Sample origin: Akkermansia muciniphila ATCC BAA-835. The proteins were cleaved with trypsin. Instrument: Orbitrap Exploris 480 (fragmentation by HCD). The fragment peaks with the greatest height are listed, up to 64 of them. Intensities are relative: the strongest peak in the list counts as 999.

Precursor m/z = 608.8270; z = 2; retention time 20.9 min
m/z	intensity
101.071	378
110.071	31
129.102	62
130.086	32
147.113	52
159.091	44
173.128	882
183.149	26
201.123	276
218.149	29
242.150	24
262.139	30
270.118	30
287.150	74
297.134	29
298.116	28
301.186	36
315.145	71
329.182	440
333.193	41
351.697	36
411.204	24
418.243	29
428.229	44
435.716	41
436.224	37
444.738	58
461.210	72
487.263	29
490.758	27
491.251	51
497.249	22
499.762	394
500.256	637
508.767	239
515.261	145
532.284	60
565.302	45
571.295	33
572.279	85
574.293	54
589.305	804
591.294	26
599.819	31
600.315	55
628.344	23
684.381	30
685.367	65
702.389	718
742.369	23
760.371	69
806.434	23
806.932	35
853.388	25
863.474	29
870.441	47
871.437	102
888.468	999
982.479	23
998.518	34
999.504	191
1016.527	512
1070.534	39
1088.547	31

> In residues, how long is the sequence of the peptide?
It contains 10 residues.

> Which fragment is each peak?
101.07 Imm-Q | 129.10 y1-H2O | 130.09 y1-NH3 | 147.11 y1 | 159.09 Imm-W | 173.13 a2 | 201.12 b2 | 242.15 int IQ | 262.14 y2 | 287.15 int QW-CO | 301.19 a3 | 315.15 int QW | 329.18 b3 | 351.70 y6++ | 418.24 y3 | 428.23 int IQW | 436.22 y7-NH3++ | 444.74 y7++ | 487.26 a4 | 497.25 b4-H2O | 499.76 y8-H2O++ | 500.26 y8-NH3++ | 508.77 y8++ | 515.26 b4 | 532.28 y4 | 571.30 y5-H2O | 572.28 y5-NH3 | 589.31 y5 | 599.82 prec-H2O++ | 600.32 prec-NH3++ | 628.34 b5 | 684.38 y6-H2O | 685.37 b6 | 702.39 y6 | 871.44 y7-NH3 | 888.47 y7 | 998.52 y8-H2O | 999.50 y8-NH3 | 1016.53 y8 | 1070.53 b9

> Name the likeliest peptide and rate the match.
SIQWLGNRDK (0.99)

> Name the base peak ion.
m/z 888.468 is y7: the last 7 residues (WLGNRDK), charge 1+.